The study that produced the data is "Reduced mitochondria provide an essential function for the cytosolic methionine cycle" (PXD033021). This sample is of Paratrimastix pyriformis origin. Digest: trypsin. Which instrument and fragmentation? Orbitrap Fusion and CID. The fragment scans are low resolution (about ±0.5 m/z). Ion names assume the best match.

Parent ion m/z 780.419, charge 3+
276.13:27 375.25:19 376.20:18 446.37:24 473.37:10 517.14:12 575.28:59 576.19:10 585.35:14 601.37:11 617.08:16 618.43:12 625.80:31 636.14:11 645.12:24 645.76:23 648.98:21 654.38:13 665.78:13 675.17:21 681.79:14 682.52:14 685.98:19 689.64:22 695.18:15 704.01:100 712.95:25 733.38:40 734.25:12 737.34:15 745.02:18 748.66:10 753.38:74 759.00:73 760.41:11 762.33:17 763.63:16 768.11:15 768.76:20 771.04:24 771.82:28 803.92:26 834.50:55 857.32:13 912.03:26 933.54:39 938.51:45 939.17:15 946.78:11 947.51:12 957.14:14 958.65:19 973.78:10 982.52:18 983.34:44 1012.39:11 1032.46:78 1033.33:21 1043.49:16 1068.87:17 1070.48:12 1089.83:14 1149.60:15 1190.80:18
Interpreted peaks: 276.13 = y2 +TR, 375.25 = y3 +V, 446.37 = y4 +A, 618.43 = y6 +TA, 733.38 = y7 +D, 834.50 = y8 +T, 933.54 = y9 +V, 1149.60 = b10, 575.28 = b10(2+), 625.80 = b11(2+) +T, 654.38 = b12(2+) +G, 704.01 = b13(2+) +V, 753.38 = b14(2+) +V, 803.92 = b15(2+) +T, 912.03 = b17(2+) +DT, 947.51 = b18(2+) +A, 983.34 = b19(2+) +A, 601.37 = y6-NH3, 938.51 = b18-H2O(2+), 1032.46 = y10 or b20(2+), 734.25 = y7 M+1
Ranking:
* (tmt)-IGSFSAGSNVTGVVTDTAAVTR, probability 99%
Calculated monoisotopic mass: 2338.2331 Da
Matched intensity: 50%
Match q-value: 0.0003
Protein: Cysteine desulfurase (PAPYR_6160, A0ABQ8UIG4)
Species: Paratrimastix pyriformis
Order not fixed by the main ion series: I1-V10, T21-R22